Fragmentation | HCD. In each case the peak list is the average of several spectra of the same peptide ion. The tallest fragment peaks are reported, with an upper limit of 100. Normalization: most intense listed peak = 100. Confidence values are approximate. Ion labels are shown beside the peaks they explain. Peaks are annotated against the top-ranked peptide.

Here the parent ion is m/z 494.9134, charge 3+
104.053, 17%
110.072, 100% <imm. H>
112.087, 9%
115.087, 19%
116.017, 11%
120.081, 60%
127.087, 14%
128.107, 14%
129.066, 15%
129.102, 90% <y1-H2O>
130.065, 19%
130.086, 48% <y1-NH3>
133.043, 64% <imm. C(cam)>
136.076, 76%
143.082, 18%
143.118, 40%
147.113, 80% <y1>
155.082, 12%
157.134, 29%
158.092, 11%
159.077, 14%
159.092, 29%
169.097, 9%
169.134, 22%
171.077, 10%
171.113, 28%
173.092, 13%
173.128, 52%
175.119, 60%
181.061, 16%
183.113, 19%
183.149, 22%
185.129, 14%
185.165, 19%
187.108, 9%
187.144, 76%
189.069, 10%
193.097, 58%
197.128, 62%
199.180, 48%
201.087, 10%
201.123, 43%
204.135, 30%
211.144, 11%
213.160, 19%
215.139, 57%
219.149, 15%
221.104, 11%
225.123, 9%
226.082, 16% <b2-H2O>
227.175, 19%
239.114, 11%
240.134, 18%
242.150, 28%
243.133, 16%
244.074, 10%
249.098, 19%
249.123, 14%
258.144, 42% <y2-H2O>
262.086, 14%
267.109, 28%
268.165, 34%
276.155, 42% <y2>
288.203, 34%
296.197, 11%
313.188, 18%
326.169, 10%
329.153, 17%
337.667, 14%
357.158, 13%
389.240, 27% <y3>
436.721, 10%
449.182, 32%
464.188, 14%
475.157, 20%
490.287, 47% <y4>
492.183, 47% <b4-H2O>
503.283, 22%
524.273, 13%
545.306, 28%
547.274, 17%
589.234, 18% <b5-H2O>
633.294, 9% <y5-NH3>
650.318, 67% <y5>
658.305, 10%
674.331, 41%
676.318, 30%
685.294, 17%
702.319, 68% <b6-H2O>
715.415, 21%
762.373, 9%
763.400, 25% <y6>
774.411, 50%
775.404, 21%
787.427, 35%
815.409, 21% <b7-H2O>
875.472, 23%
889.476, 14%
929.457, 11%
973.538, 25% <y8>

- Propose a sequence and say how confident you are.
  ENEHPLLC(cam)TLEK
Probability correct: 99%

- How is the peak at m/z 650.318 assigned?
  The annotation at m/z 650.318 is y5, which stands for the last 5 residues (CTLEK), charge 1+.

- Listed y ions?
  y1, y2, y3, y4, y5, y6 and y8.

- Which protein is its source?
  ATP-dependent Clp protease adapter protein ClpS (clpS, P0A8Q6), residues 94 to 105.